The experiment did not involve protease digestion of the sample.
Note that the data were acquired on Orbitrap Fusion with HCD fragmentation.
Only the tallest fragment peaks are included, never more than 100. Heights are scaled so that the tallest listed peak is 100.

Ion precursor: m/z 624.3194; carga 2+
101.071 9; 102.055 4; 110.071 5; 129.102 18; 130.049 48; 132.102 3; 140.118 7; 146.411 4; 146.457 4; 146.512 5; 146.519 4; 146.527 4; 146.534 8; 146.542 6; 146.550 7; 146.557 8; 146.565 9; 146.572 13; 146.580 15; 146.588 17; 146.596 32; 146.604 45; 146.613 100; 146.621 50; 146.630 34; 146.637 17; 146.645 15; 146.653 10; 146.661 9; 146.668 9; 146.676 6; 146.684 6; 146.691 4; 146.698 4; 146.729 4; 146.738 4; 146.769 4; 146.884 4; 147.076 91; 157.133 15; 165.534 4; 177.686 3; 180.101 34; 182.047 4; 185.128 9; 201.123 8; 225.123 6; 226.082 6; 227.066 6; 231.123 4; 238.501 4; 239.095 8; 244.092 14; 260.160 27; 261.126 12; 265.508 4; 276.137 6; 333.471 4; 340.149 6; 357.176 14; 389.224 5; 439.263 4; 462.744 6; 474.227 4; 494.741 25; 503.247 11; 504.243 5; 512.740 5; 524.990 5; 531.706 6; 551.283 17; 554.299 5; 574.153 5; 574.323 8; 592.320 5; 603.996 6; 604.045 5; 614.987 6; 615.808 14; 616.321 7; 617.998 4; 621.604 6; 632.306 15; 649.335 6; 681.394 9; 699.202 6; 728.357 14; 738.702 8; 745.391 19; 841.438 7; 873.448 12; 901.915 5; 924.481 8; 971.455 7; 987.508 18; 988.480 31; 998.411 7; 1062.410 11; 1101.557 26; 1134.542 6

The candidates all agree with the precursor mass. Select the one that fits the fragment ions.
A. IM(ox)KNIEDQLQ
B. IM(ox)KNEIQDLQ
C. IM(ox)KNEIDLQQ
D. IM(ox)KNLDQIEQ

Chosen: B (IM(ox)KNEIQDLQ). Matched b and y fragment ions: 12 for A, 14 for B, 11 for C and 7 for D.

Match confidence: very strong, 99%
Fragment assignments:
| m/z | ion |
|---|---|
| 101.07 | imm Q |
| 102.06 | imm E |
| 130.05 | y1-NH3 |
| 147.08 | y1 |
| 260.16 | y2 |
| 261.13 | b2 |
| 357.18 | y3-H2O |
| 389.22 | b3 |
| 439.26 | b4-CH4SO |
| 494.74 | b8++ |
| 503.25 | y4 |
| 551.28 | b9++ |
| 592.32 | p-CH4SO++ |
| 615.81 | p-NH3++ |
| 632.31 | b5 |
| 681.39 | b6-CH4SO |
| 728.36 | b6-NH3 |
| 745.39 | b6 |
| 873.45 | b7 |
| 924.48 | b8-CH4SO |
| 971.46 | b8-NH3 |
| 987.51 | y8 |
| 988.48 | b8 |
| 1101.56 | b9 |
| 1134.54 | y9 |